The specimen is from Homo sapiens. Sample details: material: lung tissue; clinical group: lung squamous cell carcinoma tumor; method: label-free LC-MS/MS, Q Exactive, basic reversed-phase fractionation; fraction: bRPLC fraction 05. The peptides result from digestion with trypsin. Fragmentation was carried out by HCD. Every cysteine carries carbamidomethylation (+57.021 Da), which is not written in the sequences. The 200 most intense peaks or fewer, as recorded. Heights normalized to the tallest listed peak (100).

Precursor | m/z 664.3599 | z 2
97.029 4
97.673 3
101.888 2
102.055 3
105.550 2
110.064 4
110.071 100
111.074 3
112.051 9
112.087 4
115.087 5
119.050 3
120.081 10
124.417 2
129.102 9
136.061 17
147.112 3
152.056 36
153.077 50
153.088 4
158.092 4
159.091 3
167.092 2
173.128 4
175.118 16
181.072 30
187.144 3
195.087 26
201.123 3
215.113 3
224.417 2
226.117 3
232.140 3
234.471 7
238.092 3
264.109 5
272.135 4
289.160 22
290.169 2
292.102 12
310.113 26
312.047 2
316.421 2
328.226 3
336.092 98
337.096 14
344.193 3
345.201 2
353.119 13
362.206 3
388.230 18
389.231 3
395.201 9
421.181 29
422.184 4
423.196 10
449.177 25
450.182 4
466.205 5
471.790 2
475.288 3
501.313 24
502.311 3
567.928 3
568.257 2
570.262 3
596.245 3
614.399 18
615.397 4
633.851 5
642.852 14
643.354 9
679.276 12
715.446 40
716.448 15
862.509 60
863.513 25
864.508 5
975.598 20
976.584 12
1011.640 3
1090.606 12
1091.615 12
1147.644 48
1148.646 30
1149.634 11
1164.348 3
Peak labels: 175.118 y(1) +R, 232.140 y(2) +G, 289.160 y(3) +G, 388.230 y(4) +V, 501.313 y(5) +L, 614.399 y(6) +I, 715.446 y(7) +T, 862.509 y(8) +F, 975.598 y(9) +I, 1090.606 y(10) +D, 1147.644 y(11) +G, 181.072 b(1) +(+43.01)-H, 238.092 b(2) +G, 353.119 b(3) +D, 466.205 b(4) +I, 158.092 y(1)-NH3, 215.113 y(2)-NH3, 272.135 y(3)-NH3, 153.077 a(1), 344.193 int IFT-H2O, 362.206 int IFT, 475.288 int IFTI, 110.071 immonium H, 112.087 immonium R-NH3, 120.081 immonium F, 111.074 immonium H iso1, 389.231 y(4) iso1, 502.311 y(5) iso1, 615.397 y(6) iso1, 716.448 y(7) iso1, 863.513 y(8) iso1, 1091.615 y(10) iso1, 1148.646 y(11) iso1
Best match: (+43.01)-HGDIFTILVGGR
Assignment confidence: 99%
PTMs: carbamylation on the N-terminus | Formula: C59H94N18O17 | Calculated monoisotopic mass: 1326.7044 Da | Bonds covered: 11 of 11 | Neutral mass: 1326.705 Da | Stretches of unproven order: none